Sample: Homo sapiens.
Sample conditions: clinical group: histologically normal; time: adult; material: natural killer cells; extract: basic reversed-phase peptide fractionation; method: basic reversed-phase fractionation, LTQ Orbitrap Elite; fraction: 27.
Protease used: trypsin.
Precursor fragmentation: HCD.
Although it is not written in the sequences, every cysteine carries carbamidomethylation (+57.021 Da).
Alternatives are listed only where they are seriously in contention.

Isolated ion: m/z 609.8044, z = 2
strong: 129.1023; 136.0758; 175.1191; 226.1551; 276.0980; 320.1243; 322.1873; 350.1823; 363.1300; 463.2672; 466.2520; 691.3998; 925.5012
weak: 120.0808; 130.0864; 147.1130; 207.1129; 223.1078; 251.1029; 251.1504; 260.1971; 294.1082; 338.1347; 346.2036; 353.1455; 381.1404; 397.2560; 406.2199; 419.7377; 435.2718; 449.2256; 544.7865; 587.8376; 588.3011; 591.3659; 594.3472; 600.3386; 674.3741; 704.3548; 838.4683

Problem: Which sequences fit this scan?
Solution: [+43.0058]-SYSFPKPGHR
Posterior probability: 99%
Other possibilities: none in contention

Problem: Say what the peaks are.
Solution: {"175.12": "y1 +R", "466.25": "y4 +PGH", "594.35": "y5 +K", "691.40": "y6 +P", "346.20": "y6 2+", "838.47": "y7 +F", "419.74": "y7 2+", "925.50": "y8 +S", "544.79": "y9 2+ +Y", "294.11": "b2 +[+43.0058]-SY", "381.14": "b3 +S", "449.23": "y4-NH3", "674.37": "y6-NH3", "276.10": "b2-H2O", "363.13": "b3-H2O", "353.15": "a3", "223.11": "internal-YS-CO", "226.16": "internal-PK", "251.10": "internal-YS", "120.08": "imm. F", "136.08": "imm. Y"}

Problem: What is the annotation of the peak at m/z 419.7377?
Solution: The signal at m/z 419.7377 is annotated y7 2+: the last 7 residues (FPKPGHR), charge 2+.